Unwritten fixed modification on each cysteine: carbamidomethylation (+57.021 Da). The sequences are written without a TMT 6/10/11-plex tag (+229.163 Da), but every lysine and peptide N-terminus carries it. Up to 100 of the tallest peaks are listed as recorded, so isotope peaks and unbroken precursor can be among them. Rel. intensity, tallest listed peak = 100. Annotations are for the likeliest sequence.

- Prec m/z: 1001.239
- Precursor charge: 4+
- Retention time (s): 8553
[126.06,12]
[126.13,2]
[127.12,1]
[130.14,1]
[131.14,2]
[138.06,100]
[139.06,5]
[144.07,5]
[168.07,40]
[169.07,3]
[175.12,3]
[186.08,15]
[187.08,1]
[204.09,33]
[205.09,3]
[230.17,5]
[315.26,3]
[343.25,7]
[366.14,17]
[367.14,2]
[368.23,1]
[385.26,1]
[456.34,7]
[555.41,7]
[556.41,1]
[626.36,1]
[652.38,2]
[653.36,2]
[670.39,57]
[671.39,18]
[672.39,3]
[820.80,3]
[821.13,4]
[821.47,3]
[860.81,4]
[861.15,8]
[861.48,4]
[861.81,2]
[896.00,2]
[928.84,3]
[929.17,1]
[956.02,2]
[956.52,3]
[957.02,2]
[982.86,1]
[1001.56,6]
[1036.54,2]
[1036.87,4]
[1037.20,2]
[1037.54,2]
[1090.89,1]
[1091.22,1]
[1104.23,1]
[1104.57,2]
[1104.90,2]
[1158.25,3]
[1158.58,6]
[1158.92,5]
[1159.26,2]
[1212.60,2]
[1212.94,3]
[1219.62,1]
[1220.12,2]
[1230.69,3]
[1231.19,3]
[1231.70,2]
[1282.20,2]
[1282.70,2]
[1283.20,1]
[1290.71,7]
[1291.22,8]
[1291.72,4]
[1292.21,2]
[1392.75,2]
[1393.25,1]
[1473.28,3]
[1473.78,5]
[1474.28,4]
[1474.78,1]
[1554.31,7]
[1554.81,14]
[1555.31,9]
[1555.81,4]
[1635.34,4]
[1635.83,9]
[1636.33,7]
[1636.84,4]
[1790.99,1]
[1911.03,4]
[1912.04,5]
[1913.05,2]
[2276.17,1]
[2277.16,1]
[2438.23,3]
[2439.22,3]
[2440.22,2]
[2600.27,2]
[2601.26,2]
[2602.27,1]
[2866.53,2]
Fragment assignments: 175.12 y1 +R, 385.26 y3 +PL, 670.39 y6 +PTS, 343.25 b1 +I, 456.34 b2 +I, 555.41 b3 +V, 368.23 y3-17, 652.38 y6-18, 653.36 y6-17, 315.26 a1, 138.06 HexNAc fragment oxonium, 144.07 HexNAc fragment oxonium, 168.07 HexNAc-2H2O oxonium, 186.08 HexNAc-H2O oxonium, 204.09 HexNAc oxonium, 366.14 HexHexNAc oxonium, 860.81 Y1^3+, 1036.54 Y4^3+, 1290.71 Y1^2+, 1473.28 Y3^2+, 1554.31 Y4^2+, 1635.34 Y5^2+, 230.17 intact tag, 126.13 tag reporter, 127.12 tag reporter, 130.14 tag reporter, 131.14 tag reporter, 139.06 HexNAc fragment oxonium isotope, 169.07 HexNAc-2H2O oxonium isotope, 187.08 HexNAc-H2O oxonium isotope, 205.09 HexNAc oxonium isotope, 367.14 HexHexNAc oxonium isotope, 556.41 b3 isotope, 671.39 y6 isotope, 672.39 y6 2nd isotope, 861.15 Y1^3+ isotope, 861.48 Y1^3+ 2nd isotope, 861.81 Y1^3+ 3rd isotope, 1036.87 Y4^3+ isotope, 1037.20 Y4^3+ 2nd isotope, 1037.54 Y4^3+ 3rd isotope, 1291.22 Y1^2+ isotope, 1291.72 Y1^2+ 2nd isotope, 1292.21 Y1^2+ 3rd isotope, 1473.78 Y3^2+ isotope, 1474.28 Y3^2+ 2nd isotope, 1474.78 Y3^2+ 3rd isotope, 1554.81 Y4^2+ isotope, 1555.31 Y4^2+ 2nd isotope, 1555.81 Y4^2+ 3rd isotope, 1635.83 Y5^2+ isotope, 1636.33 Y5^2+ 2nd isotope, 1636.84 Y5^2+ 3rd isotope
Best hit: IIVPLNNREN(+1622.58)ISDPTSPLR isolated at M+2 - probable
Formula: C163[13C]4H280N33[15N]O77 | Monoisotopic mass: 3998.9144 Da | Share of listed intensity explained: 79% | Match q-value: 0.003 | Precursor neutral mass: 4000.927 Da (M+2 peak) | Stretches of unproven order: P4-D13, P14-S16, P17-L18

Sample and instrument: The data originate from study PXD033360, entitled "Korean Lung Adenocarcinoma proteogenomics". Species of origin: Homo sapiens. The sample: material: lung tissue; clinical group: never-smoker lung adenocarcinoma without EGFR or ALK alteration; extract: tryptic peptides, high-pH reversed-phase fraction, global proteome; fraction: 8. The digest was prepared with trypsin. The measurements used Q Exactive as the mass spectrometer and HCD for fragmentation.